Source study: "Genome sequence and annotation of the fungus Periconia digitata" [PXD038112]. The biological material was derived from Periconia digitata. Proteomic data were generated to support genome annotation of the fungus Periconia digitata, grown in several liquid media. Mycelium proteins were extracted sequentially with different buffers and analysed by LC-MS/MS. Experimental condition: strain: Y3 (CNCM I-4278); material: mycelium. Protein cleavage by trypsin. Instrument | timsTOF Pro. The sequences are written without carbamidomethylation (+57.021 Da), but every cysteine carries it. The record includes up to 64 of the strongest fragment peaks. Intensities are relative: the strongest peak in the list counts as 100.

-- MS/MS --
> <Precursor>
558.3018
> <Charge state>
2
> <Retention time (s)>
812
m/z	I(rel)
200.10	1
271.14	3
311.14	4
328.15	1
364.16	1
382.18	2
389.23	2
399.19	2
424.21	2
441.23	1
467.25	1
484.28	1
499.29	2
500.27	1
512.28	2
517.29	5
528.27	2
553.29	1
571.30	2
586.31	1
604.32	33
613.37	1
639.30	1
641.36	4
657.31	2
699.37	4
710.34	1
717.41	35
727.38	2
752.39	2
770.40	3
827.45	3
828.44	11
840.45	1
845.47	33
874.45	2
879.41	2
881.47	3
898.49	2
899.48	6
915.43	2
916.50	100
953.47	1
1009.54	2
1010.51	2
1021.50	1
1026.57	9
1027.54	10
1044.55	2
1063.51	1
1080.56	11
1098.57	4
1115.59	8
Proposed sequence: AQAQLSQLEK (99%)
PTMs: none
Cleavages seen: 8 of 9
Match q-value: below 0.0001
Protein: Protein YOP1 (PDIGIT_LOCUS6518, A0A9W4UFR1)
Organism: Periconia digitata
Annotation:
- 916.50: y8
- 717.41: y6
- 845.47: y7
- 604.32: y5
- 828.44: y7-NH3
- 1027.54: y9-NH3
- 1026.57: y9-H2O
- 1115.59: precursor
- 899.48: y8-NH3
- 517.29: y4
- 699.37: a7
- 827.45: y7-H2O
- 271.14: b3
- 512.28: b5
- 1044.55: y9
- 399.19: b4
- 389.23: y3
- 499.29: y4-H2O
- 727.38: b7
- 898.49: y8-H2O
- 710.34: b7-NH3
- 840.45: b8
- 500.27: y4-NH3
- 200.10: b2
- 484.28: a5
- 586.31: y5-H2O